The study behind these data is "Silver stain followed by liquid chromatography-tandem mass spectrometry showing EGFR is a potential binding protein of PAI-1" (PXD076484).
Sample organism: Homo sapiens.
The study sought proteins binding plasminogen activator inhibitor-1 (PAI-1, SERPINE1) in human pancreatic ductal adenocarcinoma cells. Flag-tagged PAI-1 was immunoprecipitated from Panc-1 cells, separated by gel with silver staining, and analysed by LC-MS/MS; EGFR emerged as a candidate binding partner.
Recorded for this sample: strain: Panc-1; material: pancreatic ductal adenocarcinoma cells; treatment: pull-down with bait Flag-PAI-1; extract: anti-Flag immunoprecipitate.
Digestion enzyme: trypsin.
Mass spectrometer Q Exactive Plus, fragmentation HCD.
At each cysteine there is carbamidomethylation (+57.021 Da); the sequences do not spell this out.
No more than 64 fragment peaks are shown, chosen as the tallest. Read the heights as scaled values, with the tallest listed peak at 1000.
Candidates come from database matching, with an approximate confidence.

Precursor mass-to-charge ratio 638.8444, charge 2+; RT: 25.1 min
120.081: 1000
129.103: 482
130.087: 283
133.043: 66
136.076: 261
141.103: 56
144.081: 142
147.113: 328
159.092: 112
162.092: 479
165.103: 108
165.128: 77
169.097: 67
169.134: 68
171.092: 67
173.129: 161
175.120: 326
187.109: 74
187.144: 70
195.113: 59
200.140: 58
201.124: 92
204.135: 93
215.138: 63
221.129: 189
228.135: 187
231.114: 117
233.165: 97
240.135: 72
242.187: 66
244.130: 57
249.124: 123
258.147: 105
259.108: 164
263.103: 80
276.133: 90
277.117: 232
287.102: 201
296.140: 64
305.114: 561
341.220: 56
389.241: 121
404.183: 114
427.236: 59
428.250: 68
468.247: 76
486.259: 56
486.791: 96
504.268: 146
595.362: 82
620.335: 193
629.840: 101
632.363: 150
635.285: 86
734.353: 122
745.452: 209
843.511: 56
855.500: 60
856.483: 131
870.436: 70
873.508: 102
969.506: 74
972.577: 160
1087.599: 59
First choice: (ac)-FDVQLKDLEK
Conf.: 85%
Competing matches: something unlisted - 15%
PTMs: acetylation on the N-terminus
Formula: C58H93N13O19
Error: +2.5 ppm
Intensity explained: 61%
From protein: Small ribosomal subunit protein uS8 (RPS15A, P62244)
Protein's organism: Homo sapiens
Observed mass: 1275.674 Da
Order not shown by the fragments: L8-E9
Ion assignments: imm F (120.081); y1-H2O (129.103); y1-NH3 (130.087); y1 (147.113); a1 (162.092); int VQ-CO (200.140); int VQ (228.135); int LK (242.187); int KD (244.130); y2-H2O (258.147); a2 (277.117); b2-H2O (287.102); b2 (305.114); int VQL (341.220); y3 (389.241); b3 (404.183); y7-H2O 2+ (428.250); y4-H2O (486.259); y8 2+ (486.791); y4 (504.268); prec-H2O 2+ (629.840); y5 (632.363); y6 (745.452); y7-H2O (855.500); y7-NH3 (856.483); b7-H2O (870.436); y7 (873.508); y8 (972.577); y9 (1087.599)